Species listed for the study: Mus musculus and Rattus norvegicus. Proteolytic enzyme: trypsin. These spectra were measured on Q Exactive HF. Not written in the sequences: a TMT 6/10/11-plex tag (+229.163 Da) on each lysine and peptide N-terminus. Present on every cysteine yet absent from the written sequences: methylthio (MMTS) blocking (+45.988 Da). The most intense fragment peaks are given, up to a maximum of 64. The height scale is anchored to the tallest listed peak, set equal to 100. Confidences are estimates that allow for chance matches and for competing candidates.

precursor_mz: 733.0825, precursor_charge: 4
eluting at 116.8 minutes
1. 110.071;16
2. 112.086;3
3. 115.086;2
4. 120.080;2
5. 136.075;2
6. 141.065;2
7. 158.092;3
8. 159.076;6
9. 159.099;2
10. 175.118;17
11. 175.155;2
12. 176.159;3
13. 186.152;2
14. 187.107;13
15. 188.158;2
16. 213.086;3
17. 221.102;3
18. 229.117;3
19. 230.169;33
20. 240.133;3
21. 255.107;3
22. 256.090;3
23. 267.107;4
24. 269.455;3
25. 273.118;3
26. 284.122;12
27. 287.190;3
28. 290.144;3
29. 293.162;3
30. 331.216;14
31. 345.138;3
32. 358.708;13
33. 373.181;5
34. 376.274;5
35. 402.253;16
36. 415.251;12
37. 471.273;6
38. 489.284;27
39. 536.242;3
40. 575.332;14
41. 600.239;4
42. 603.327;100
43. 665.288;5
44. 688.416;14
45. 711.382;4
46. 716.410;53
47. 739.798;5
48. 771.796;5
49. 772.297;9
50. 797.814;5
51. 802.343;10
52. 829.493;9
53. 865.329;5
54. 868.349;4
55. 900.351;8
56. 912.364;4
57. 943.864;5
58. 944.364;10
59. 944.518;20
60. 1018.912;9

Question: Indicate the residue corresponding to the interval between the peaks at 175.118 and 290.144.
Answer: Delta = 115.026; match: aspartate (D) (residue mass 115.027).

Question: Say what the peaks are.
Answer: 175.118 y1, 290.144 y2, 600.239 y4, 771.796 y12^2+, 900.351 y15^2+, 943.864 y16^2+, 331.216 b1, 402.253 b2, 489.284 b3, 603.327 b4, 716.410 b5, 829.493 b6, 944.518 b7, 158.092 y1-NH3, 273.118 y2-NH3, 373.181 y3-CH4SO, 536.242 y4-CH4SO, 665.288 y5-CH4SO, 802.343 y6-CH4SO, 739.798 y12-CH4SO^2+, 868.349 y15-CH4SO^2+, 471.273 b3-H2O, 575.332 a4, 688.416 a5, 141.065 internal-AS-H2O, 159.076 internal-AS, 187.107 internal-VS, 229.117 internal-ID, 267.107 internal-HE, 345.138 internal-SAAD, 110.071 imm. H, 112.086 imm. R-NH3, 136.075 imm. Y, 230.169 tag ion, 772.297 y12^2+ M+1, 944.364 y16^2+ M+1

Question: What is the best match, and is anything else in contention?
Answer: {"TASNIIDVSAADSQGM[+15.9949]EQHEYM[+15.9949]DR": "99%"}